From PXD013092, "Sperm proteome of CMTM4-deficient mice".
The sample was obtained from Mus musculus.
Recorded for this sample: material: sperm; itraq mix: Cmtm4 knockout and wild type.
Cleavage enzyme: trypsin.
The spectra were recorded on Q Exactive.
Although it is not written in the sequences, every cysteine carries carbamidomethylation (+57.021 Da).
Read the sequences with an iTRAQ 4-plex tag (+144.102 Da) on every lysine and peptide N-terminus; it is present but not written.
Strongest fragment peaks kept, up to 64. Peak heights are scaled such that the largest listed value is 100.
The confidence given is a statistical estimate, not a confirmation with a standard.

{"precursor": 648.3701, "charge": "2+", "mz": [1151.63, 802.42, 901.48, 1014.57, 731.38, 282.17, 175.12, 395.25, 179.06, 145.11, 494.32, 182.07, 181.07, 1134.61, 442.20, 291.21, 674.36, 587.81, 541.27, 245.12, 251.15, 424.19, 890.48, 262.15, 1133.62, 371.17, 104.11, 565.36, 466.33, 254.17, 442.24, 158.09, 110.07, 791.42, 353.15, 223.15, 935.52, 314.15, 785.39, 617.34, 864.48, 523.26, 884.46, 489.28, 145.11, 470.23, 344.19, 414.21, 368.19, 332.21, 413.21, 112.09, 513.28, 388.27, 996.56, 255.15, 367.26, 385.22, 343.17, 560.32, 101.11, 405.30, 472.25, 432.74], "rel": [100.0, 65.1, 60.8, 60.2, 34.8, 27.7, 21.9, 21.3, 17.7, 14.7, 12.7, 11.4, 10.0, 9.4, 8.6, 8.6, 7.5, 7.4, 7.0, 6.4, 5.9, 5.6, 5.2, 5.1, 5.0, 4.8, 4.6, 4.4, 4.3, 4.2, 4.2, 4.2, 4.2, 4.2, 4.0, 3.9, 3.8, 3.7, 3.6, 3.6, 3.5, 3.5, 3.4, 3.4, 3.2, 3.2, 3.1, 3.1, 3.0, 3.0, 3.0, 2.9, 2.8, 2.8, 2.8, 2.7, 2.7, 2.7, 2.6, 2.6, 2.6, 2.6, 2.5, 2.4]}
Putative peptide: HLVAGGGAGAVSR (0.99)
PTMs: only the fixed ones
Molecular formula: C52[13C]3H94N19[15N]O16
Share of listed intensity explained: 60%
Bond coverage: 12 of 12
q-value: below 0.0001
Source protein: Mitochondrial adenyl nucleotide antiporter SLC25A25 (Slc25a25, A2ASZ8)
Species: Mus musculus
Neutral mass: 1294.726 Da
Order taken from the database: none
Explained peaks: 110.07 -> imm. H; 112.09 -> imm. R-NH3; 145.11 -> tag ion; 158.09 -> y1-NH3; 175.12 -> y1; 245.12 -> y2-NH3; 254.17 -> a1; 262.15 -> y2; 282.17 -> b1; 344.19 -> y3-NH3; 367.26 -> a2; 395.25 -> b2; 432.74 -> b9++; 442.24 -> y11-H2O++; 466.33 -> a3; 472.25 -> y5-NH3; 489.28 -> y5; 494.32 -> b3; 560.32 -> y6; 565.36 -> b4; 617.34 -> y7; 674.36 -> y8; 731.38 -> y9; 785.39 -> y10-NH3; 802.42 -> y10; 864.48 -> b9; 884.46 -> y11-NH3; 901.48 -> y11; 935.52 -> b10; 996.56 -> y12-H2O; 1014.57 -> y12